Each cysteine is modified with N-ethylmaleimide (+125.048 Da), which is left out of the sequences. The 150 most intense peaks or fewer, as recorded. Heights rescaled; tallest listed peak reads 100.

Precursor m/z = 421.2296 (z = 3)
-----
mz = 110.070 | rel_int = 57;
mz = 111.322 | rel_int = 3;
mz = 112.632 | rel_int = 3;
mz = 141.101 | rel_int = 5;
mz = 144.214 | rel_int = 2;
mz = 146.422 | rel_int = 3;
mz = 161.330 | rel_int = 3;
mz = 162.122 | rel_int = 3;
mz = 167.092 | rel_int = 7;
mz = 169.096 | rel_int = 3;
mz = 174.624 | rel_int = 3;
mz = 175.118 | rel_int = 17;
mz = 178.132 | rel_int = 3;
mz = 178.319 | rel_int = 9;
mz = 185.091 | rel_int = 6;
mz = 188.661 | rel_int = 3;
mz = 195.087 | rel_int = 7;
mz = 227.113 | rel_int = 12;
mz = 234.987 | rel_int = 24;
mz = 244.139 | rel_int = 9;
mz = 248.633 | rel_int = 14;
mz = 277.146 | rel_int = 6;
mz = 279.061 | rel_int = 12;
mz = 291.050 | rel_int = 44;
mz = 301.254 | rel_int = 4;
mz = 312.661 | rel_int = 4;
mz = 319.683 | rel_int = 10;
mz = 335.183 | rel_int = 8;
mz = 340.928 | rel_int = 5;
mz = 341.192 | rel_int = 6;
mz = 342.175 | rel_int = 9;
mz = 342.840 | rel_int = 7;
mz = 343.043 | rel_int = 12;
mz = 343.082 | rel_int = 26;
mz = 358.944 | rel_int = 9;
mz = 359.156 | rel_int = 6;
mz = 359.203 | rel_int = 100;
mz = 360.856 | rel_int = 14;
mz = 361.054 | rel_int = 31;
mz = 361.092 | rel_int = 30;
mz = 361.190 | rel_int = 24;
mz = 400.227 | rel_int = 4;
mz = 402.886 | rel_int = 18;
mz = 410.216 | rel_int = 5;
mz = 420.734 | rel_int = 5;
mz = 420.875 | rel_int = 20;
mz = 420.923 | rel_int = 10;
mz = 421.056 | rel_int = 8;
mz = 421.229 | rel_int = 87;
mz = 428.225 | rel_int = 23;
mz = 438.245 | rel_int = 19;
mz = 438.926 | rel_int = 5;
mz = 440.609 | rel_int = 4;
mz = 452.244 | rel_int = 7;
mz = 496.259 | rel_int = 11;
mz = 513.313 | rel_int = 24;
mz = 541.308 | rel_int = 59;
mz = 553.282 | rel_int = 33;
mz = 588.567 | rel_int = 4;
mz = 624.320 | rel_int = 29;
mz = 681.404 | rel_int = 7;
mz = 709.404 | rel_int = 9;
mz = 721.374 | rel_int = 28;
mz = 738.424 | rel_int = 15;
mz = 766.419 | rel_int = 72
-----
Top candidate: SRPSLPAGHPSR (99%)
Intensity explained: 66%
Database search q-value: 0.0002
Precursor neutral mass: 1260.667 Da
Termini: one end was not made by the enzyme
Annotated peaks:
m/z 359.203: y3
m/z 421.229: precursor 3+
m/z 766.419: b8
m/z 541.308: b5
m/z 110.070: Imm-H
m/z 553.282: y5
m/z 624.320: y6
m/z 721.374: y7
m/z 361.190: y7 2+
m/z 513.313: a5
m/z 428.225: b4
m/z 175.118: y1
m/z 738.424: a8
m/z 248.633: y4 2+
m/z 227.113: b2-NH3
m/z 496.259: y4
m/z 319.683: b6 2+
m/z 709.404: b7
m/z 244.139: b2
m/z 342.175: y3-NH3
m/z 681.404: a7
m/z 452.244: b9 2+
m/z 195.087: internal-GH
m/z 167.092: internal-GH-CO
m/z 185.091: internal-PS
m/z 341.192: b3
m/z 277.146: y5 2+
m/z 410.216: b4-H2O
m/z 141.101: internal-PA-CO
m/z 400.227: a4
m/z 312.661: y6 2+
m/z 169.096: internal-PA

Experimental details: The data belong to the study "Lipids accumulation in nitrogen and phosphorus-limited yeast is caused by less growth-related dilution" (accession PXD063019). Species listed for the study: Yarrowia lipolytica and Rhodotorula toruloides. Recorded for this sample: strain: IFO0880; material: cells; method: label-free data-dependent acquisition, Orbitrap Fusion Lumos. The proteins underwent trypsin digestion. Fragmentation by HCD.